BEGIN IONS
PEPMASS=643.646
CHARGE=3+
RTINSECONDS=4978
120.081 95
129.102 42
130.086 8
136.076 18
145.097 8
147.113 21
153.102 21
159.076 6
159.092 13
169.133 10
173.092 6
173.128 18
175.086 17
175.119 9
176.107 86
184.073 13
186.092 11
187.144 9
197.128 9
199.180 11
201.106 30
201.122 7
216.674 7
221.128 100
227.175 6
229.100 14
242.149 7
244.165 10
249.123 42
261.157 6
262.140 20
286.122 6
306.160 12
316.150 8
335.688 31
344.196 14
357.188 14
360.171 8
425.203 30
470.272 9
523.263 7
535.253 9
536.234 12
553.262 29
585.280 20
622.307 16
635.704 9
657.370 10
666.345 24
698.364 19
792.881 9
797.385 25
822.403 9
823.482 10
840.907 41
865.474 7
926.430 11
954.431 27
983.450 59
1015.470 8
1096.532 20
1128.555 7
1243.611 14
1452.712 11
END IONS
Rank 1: FTPMGGK[GG]IGEMIQYDK (prob. 0.99)
Intensity explained: 60%
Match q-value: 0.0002
Protein match: Multidrug resistance-associated abc transporter (A0A0F7SNI4)
Protein positions: 339-354
Protein's organism: Phaffia rhodozyma
Neutral mass: 1927.916 Da
Order taken from the database: F1-T2, P3-M4, G5-K7
Peak annotations: 120.081 [Imm-F]; 129.102 [y1-H2O]; 130.086 [y1-NH3]; 136.076 [Imm-Y]; 147.113 [y1]; 201.106 [internal PM-CO]; 221.128 [a2]; 229.100 [internal PM]; 242.149 [internal IQ]; 249.123 [b2]; 262.140 [y2]; 286.122 [internal PMG]; 357.188 [internal GGK[GG]]; 425.203 [y3]; 470.272 [internal GGK[GG]I]; 535.253 [y4-H2O]; 536.234 [y4-NH3]; 553.262 [y4]; 585.280 [internal PMGGK[GG]]; 666.345 [y5]; 698.364 [internal PMGGK[GG]I]; 797.385 [y6]; 840.907 [y14²⁺]; 926.430 [y7]; 983.450 [y8]; 1096.532 [y9]; 1452.712 [y12]

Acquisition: The sample comes from Phaffia rhodozyma. Recorded for this sample: strain: CBS 6938; genotype: wild type; material: cells; time: 12 h culture; extract: K-ε-GG ubiquitin remnant peptide enrichment. Digestion protease: trypsin. Spectra were recorded on Q Exactive HF-X using HCD fragmentation.